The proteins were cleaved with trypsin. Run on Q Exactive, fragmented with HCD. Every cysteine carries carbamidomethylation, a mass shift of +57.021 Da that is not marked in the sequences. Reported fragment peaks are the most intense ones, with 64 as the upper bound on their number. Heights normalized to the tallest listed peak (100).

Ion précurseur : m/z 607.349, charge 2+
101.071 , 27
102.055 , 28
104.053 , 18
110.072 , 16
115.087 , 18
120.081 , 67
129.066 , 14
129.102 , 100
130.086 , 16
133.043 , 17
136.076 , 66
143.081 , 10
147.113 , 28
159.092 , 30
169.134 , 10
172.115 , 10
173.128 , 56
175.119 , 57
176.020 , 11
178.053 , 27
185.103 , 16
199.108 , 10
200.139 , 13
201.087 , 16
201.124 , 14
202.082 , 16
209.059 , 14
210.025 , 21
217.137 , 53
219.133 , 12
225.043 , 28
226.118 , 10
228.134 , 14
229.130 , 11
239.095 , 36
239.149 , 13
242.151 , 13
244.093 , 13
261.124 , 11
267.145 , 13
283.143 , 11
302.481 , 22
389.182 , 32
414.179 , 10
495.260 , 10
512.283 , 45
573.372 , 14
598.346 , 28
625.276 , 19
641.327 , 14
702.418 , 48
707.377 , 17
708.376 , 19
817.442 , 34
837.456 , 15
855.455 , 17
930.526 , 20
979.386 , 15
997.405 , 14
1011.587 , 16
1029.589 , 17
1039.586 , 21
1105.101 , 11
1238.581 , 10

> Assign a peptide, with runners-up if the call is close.
[Formyl]-RVLDELTLAR
Estimated confidence: 85%

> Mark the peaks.
y1+ at 175.12, y5+ at 573.37, y6+ at 702.42, y7+ at 817.44, y8+ at 930.53, y9+ at 1029.59, b1+ at 185.10, b4+ at 512.28, b5+ at 641.33, b7+ at 855.46, b9+ at 1039.59, y2-NH3+ at 229.13, y9-H2O+ at 1011.59, b2-NH3+ at 267.15, b4-NH3+ at 495.26, b7-H2O+ at 837.46, p-H2O++ at 598.35, imm E at 102.06

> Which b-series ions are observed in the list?
b1, b4, b5, b7 and b9.